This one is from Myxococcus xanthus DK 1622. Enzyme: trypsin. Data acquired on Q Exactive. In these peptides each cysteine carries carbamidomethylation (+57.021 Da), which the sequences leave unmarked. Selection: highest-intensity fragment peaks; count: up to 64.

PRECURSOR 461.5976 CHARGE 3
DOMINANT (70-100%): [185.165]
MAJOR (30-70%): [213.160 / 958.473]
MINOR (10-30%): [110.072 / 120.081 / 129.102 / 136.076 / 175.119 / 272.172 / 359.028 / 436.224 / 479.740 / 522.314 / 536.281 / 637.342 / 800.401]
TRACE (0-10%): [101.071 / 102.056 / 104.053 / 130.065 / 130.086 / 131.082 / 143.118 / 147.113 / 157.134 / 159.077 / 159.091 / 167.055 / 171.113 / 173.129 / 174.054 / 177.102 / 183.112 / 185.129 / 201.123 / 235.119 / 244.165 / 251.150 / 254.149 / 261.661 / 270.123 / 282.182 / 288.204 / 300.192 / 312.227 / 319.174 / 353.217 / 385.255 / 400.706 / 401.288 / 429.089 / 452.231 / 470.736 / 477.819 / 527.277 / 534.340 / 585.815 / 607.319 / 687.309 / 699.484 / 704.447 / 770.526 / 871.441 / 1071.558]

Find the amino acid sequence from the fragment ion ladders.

The precursor, m/z 461.5976 with charge state 3+, has neutral mass 1381.771 Da.

Start at 19.018 (water plus a proton) and follow the y series from the C-terminus:
y1 175.119: +156.101 = R
y2 272.172: +97.053 = P
y3 385.255: +113.083 = L/I
y4 522.314: +137.059 = H
y5 637.342: +115.028 = D
y6 800.401: +163.059 = Y
y7 871.441: +71.040 = A
y8 958.473: +87.032 = S
y9 1071.558: +113.085 = L/I
Subtract the last y ion from the whole peptide (MH+): 311.22 = an unresolved gap

Start at 1.007 (a proton) and follow the b series from the N-terminus:
b2 213.160: +212.153 = a gap (could be L/I + V, in either order)
b3 312.227: +99.067 = V

Reading, N- to C-terminus: [212.153]VLSAYDHLPR (unresolved stretches are given as masses). Mass does not tell L from I, so L stands for either.

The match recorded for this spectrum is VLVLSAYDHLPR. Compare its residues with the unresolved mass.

- VL: calculated 212.152, observed 212.153
Calculated mass 1381.772 Da; observed 1381.771 Da.

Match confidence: 0.99
Peak annotations: H immonium (110.072), internal SA-28 (131.082), Y immonium (136.076), internal SA (159.077), internal LS-28 (173.129), y1 (175.119), internal LS-18 (183.112), a2 (185.165), internal LS (201.123), b2 (213.160), internal HL (251.150), y4^2+ (261.661), y2 (272.172), internal VLS-18 (282.182), internal VLS (300.192), b3 (312.227), y5^2+ (319.174), y3 (385.255), y6^2+ (400.706), y7^2+ (436.224), y8-18^2+ (470.736), y8^2+ (479.740), y4 (522.314), y9-18^2+ (527.277), y9^2+ (536.281), y10^2+ (585.815), y5 (637.342), y6 (800.401), y7 (871.441), y8 (958.473), y9 (1071.558)